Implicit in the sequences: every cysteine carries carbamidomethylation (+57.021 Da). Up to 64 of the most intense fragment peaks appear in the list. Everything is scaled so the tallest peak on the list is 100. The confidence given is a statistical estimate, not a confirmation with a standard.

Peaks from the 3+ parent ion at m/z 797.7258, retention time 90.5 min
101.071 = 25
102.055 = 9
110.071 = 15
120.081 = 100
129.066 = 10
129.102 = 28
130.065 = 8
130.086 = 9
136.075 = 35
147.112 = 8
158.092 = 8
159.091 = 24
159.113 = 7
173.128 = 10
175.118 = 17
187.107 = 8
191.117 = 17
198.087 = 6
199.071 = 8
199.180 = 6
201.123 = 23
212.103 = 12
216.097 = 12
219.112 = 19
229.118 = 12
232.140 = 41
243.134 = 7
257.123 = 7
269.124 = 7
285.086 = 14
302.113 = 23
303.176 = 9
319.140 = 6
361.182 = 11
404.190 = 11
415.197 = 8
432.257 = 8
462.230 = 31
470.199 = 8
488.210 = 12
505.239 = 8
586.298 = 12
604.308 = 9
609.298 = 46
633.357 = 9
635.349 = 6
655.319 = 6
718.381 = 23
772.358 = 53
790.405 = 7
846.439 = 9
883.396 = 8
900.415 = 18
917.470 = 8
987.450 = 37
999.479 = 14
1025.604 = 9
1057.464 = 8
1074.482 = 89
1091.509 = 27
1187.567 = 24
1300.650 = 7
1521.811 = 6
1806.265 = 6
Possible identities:
1) FAGQTVSVWDLLSSQYFTEGR [99%]
Elemental formula: C109H159N27O34; Matched intensity: 77%; Cleavages seen: 16 of 20; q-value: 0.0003; Protein's organism: Mus musculus; Observed mass: 2390.156 Da; Order taken from the database: F1-A2, G3-Q4, S7-V8, W9-D10
Peak identities: 101.071 -> imm(Q), 102.055 -> imm(E), 120.081 -> imm(F), 129.066 -> int. AG, 136.075 -> imm(Y), 158.092 -> y1-NH3, 159.091 -> imm(W), 159.113 -> int. VS-CO, 173.128 -> int. TV-CO, 175.118 -> y1, 187.107 -> int. VS, 191.117 -> a2, 198.087 -> int. SQ-H2O, 201.123 -> int. TV, 216.097 -> int. SQ, 219.112 -> b2, 229.118 -> int. DL, 232.140 -> y2, 257.123 -> int. AGQ, 302.113 -> int. WD, 361.182 -> y3, 404.190 -> b4, 415.197 -> int. WDL, 462.230 -> y4, 488.210 -> b5-NH3, 505.239 -> b5, 586.298 -> b6-H2O, 604.308 -> b6, 609.298 -> y5, 772.358 -> y6, 790.405 -> b8, 883.396 -> y7-NH3, 900.415 -> y7, 987.450 -> y8, 1057.464 -> y9-NH3, 1074.482 -> y9, 1091.509 -> b10, 1187.567 -> y10, 1300.650 -> y11

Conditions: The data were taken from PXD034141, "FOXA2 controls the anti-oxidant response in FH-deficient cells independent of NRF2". Material from Mus musculus was analysed. Conditions of this sample: strain: Fh1-/- clone 1 cell line; material: cells; genotype: Fh1 knockout; time: 48 hours culture; extract: RIME immunoprecipitation, on-bead tryptic digest. The protein sample was treated with trypsin for digestion. Acquired on Q Exactive HF with HCD.